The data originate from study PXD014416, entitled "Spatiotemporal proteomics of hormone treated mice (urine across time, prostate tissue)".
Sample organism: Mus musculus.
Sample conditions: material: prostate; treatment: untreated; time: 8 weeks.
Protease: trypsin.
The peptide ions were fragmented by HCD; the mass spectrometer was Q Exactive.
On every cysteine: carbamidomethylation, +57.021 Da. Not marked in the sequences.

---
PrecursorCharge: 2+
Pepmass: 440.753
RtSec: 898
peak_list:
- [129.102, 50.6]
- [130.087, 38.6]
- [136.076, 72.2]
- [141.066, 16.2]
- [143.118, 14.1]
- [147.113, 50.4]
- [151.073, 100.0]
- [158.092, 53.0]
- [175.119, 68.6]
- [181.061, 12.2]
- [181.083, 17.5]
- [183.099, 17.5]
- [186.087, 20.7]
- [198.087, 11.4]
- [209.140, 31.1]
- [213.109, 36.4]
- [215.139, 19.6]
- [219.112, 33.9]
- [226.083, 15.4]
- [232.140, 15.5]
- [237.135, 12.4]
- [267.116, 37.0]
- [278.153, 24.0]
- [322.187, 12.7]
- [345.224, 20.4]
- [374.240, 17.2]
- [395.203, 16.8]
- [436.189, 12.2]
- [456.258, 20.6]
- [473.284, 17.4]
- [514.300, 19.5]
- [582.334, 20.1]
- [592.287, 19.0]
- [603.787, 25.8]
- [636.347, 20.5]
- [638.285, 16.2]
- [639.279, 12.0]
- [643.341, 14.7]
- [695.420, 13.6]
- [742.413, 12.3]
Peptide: NALAHVGAK (almost certain)
Mods: none; Monoisotopic mass: 879.4926 Da; Matched intensity: 26%; Backbone bonds with an ion: 4 of 8; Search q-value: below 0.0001; From protein: LRAT domain containing 1 (Lratd2, D3YXJ5); Position in protein: 184-192
Explained peaks: 158.092 is a2, 129.102 is y1-H2O, 147.113 is y1, 130.087 is y1-NH3, 186.087 is b2, 582.334 is y6, 374.240 is y4, 695.420 is y7, 322.187 is int LAH